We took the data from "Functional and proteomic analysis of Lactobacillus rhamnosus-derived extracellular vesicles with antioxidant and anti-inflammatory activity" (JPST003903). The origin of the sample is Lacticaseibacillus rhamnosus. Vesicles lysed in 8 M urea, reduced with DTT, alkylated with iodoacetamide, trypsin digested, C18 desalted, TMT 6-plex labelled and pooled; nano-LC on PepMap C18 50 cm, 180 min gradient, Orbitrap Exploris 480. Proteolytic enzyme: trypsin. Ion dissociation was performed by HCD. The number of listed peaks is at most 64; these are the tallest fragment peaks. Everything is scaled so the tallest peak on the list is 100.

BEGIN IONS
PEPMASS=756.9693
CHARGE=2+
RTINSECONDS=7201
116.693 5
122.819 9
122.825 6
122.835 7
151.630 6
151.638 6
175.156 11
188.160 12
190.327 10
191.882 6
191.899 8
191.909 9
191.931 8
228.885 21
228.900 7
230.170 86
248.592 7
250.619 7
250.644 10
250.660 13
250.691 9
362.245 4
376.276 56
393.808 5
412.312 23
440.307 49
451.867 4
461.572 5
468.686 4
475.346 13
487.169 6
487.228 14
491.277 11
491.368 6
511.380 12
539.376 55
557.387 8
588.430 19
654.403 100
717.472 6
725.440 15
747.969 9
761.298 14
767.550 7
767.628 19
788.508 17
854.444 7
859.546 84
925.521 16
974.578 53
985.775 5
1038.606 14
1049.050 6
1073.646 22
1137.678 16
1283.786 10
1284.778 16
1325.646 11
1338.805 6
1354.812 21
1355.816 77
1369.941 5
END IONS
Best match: (tmt)-PLVN(deam)AAELVK(tmt) (prob. 0.90)
Modified residues: a TMT 6/10/11-plex tag on the N-terminus, deamidation on N4 and a TMT 6/10/11-plex tag on K10; Formula: C64[13C]8H123N13[15N]2O19; Calculated monoisotopic mass: 1511.9329 Da; Share of listed intensity explained: 60%; Cleavages seen: 8 of 9; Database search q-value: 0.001; Protein's organism: Lacticaseibacillus rhamnosus; Order taken from the database: P1-L2
Marked peaks:
ion	m/z
cleaved tag	230.170
y1	376.276
a2	412.312
b2	440.307
y2	475.346
a3	511.380
b3	539.376
y3	588.430
b4	654.403
y4	717.472
b5	725.440
prec-H2O^2	747.969
y5	788.508
y6	859.546
b7	925.521
y7	974.578
b8	1038.606
y8	1073.646
b9	1137.678